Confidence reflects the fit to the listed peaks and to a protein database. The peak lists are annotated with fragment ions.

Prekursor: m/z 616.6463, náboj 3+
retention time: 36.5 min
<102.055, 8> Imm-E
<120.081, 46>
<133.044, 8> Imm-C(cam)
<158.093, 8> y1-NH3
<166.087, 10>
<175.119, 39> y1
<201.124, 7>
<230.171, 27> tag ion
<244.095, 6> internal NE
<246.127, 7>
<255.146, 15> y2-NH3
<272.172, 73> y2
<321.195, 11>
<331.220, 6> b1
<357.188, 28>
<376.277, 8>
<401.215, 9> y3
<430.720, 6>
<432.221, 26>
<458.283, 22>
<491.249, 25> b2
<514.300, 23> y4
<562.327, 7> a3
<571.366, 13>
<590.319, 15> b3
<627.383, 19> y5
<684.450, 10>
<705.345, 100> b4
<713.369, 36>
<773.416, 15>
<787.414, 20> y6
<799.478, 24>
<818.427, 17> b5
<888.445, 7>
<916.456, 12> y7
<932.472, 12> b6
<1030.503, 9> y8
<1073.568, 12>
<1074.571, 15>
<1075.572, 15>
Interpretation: (tmt)-TC(cam)VDINEC(cam)LLEPR [99%]
Molecular formula: C74[13C]4H131N20[15N]O26S2 | Calculated monoisotopic mass: 1846.9120 Da | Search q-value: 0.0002 | Source protein: Fibrillin-1 (FBN1, P35555) | Organism: Homo sapiens | Neutral mass: 1846.917 Da | Order not shown by the fragments: none

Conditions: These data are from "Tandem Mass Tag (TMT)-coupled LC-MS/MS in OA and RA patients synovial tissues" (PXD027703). The sample material stems from Homo sapiens. Recorded for this sample: run type: fraction series; material: synovial tissue; mixed groups: rheumatoid arthritis pools and osteoarthritis pools; extract: high pH reversed-phase peptide fraction. The digest was prepared with trypsin. Spectra from Q Exactive, fragmentation method HCD.